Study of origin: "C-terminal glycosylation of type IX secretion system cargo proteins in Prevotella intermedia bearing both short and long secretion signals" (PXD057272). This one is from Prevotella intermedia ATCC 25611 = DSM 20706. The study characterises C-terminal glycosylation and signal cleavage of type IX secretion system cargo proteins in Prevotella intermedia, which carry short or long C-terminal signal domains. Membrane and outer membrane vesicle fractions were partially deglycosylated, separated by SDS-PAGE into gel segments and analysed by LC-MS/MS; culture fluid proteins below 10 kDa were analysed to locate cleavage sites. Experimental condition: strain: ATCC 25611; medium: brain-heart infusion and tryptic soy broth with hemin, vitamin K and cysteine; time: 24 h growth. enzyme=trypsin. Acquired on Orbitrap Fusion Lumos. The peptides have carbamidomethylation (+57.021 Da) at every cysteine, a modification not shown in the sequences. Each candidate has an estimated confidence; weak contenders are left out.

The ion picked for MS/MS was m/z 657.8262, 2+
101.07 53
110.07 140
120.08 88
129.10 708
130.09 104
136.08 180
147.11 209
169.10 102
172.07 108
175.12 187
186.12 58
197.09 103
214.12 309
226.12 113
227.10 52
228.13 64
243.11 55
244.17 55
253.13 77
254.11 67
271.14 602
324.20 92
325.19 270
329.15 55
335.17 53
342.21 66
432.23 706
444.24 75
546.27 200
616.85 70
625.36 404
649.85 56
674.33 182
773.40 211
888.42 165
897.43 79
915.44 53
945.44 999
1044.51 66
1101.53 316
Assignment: VNGVGDVQNPGMK
Probability correct: 0.99
PTMs: none | Formula: C54H91N17O19S | Error: -1.5 ppm | Matched intensity: 72% | Backbone bonds with an ion: 10 of 12 | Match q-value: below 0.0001 | From protein: Hydrophobe/amphiphile efflux-1 family RND transporter (CTM53_02850, A0AAJ3RR09) | Neutral mass: 1313.638 Da | Order not fixed by the main ion series: V1-N2, G11-M12
Annotated peaks:
mz,ion
101.07,Q immonium
129.10,y1-H2O
130.09,y1-NH3
147.11,y1
172.07,int NG
186.12,a2
197.09,b2-NH3
214.12,b2
228.13,int VQ
243.11,int QN
253.13,b3-H2O
254.11,b3-NH3
271.14,b3
329.15,int GVGD
335.17,y3
432.23,y4
546.27,y5
674.33,y6
773.40,y7
888.42,y8
945.44,y9
1044.51,y10
1101.53,y11